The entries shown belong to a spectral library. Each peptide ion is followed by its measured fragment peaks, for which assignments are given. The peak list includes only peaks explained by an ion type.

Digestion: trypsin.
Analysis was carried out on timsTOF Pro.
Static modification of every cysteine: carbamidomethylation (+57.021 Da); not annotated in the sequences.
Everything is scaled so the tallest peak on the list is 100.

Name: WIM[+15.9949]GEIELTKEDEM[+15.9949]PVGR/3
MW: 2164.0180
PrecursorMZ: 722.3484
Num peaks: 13
428.257 18 y4
710.343 13 y12++
819.372 33 y7
948.407 33 y8
1177.548 33 y10
1468.758 33 y13-CH4SO
1532.766 43 y13
1718.823 95 y15
1801.865 92 y16-CH4SO
1847.854 38 y16-H2O
1865.870 100 y16
1978.945 31 y17
2165.013 48 p
Reliability: 0.99